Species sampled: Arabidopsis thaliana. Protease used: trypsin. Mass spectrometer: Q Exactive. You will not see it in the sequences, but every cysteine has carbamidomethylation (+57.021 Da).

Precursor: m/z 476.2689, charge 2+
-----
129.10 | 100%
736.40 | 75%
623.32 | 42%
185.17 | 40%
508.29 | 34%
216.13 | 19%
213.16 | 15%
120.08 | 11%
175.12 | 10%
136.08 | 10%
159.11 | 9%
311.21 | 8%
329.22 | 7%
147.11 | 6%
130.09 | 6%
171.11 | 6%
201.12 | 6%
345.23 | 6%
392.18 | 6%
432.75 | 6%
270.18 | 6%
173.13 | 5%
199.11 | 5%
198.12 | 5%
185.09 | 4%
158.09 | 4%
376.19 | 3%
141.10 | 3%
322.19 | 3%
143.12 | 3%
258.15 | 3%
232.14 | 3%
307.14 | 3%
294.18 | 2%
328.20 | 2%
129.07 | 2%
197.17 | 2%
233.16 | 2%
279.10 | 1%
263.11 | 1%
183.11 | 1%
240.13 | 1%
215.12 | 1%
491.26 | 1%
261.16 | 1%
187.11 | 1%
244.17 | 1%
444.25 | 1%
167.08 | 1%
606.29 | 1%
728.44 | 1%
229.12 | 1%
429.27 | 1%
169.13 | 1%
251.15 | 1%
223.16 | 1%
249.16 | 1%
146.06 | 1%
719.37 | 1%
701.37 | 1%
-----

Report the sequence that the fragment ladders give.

The precursor, m/z 476.2689 with charge state 2+, has neutral mass 950.523 Da.

With water plus a proton (19.018) as the starting point, the y ladder from the C-terminus reads:
y1 175.12: +156.10 = R
y2 232.14: +57.02 = G
y3 345.23: +113.09 = L/I
y4 508.29: +163.06 = Y
y5 623.32: +115.03 = D
y6 736.40: +113.08 = L/I
Step from the last y ion to MH+: 215.13 = maybe K + S; order not shown

b ions: N-terminus first, starting mass one proton (1.007):
b2 216.13: +215.12 = maybe K + S; order not shown
b3 329.22: +113.09 = L/I
b4 444.25: +115.03 = D

From these steps alone: <215.12>LDYLGR. Each L may be isoleucine.

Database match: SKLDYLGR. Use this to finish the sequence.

SK accounts for the 215.12 gap (calc. 215.127).
Peptide mass: 950.519 Da (calculated).

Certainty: 99%
Marked peaks: 136.08 [imm. Y]; 143.12 [internal LG-CO]; 158.09 [y1-NH3]; 171.11 [internal LG]; 175.12 [y1]; 198.12 [b2-H2O]; 199.11 [b2-NH3]; 201.12 [internal LD-CO]; 215.12 [y2-NH3]; 216.13 [b2]; 229.12 [internal LD]; 232.14 [y2]; 279.10 [internal DY]; 311.21 [b3-H2O]; 328.20 [y3-NH3]; 329.22 [b3]; 345.23 [y3]; 392.18 [internal LDY]; 432.75 [y7++]; 444.25 [b4]; 491.26 [y4-NH3]; 508.29 [y4]; 606.29 [y5-NH3]; 623.32 [y5]; 719.37 [y6-NH3]; 736.40 [y6]